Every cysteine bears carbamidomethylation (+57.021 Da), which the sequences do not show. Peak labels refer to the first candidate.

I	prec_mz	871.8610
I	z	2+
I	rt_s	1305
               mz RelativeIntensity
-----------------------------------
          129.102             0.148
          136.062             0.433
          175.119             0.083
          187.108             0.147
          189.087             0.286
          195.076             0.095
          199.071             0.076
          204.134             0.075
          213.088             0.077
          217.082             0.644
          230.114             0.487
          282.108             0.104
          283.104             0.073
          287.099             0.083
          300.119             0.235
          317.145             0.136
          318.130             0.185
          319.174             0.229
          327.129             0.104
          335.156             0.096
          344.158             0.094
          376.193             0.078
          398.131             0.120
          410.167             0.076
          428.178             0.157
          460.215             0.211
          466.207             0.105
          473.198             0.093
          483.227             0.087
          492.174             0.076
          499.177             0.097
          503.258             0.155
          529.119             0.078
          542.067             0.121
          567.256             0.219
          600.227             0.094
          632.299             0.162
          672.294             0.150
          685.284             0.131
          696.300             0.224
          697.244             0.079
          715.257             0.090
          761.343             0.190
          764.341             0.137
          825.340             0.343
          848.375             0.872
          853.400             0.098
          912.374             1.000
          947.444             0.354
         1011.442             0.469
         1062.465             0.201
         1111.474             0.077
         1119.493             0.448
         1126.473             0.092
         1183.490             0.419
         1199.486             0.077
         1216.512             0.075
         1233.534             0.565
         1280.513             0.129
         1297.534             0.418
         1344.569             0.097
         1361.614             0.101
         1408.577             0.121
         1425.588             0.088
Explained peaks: y1 +R at 175.12, y3 +GS at 319.17, y4 +M(+15.99) at 466.21, y5 +T at 567.26, y6 +E at 696.30, y7 +E at 825.34, y8 +S at 912.37, y9 +V at 1011.44, y10 +D at 1126.47, y11 +G at 1183.49, y12 +N at 1297.53, y13 +Q at 1425.59, b2 +SE at 217.08, b3 +T at 318.13, y5-64 at 503.26, y6-64 at 632.30, y7-64 at 761.34, y8-64 at 848.38, y9-64 at 947.44, y10-64 at 1062.47, y11-64 at 1119.49, y12-64 at 1233.53, y12-17 at 1280.51, y13-17 at 1408.58, b2-18 at 199.07, b3-18 at 300.12, b4-18 at 428.18, b6-17 at 600.23, b7-17 at 715.26, a2 at 189.09, internal VS at 187.11, internal TQ at 230.11, internal NGD at 287.10, internal TQN at 344.16, internal ETQN at 473.20
Proposed peptide: SETQNGDVSEETM(+15.99)GSR, high, 99%
Elemental formula: C65H107N21O33S
Calculated mass: 1741.7061 Da
Mass error: +0.8 ppm
Source protein: ATP-dependent RNA helicase DDX18 (DDX18, Q9NVP1)
Protein's organism: Homo sapiens
Neutral mass: 1741.707 Da
Order not shown by the fragments: S1-E2, G14-S15

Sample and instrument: The origin of the sample is Homo sapiens. Recorded for this sample: clinical group: histologically normal; time: fetal; material: liver; extract: basic reversed-phase peptide fractionation; method: basic reversed-phase fractionation, LTQ Orbitrap Elite; fraction: 14. Peptides were fragmented with HCD.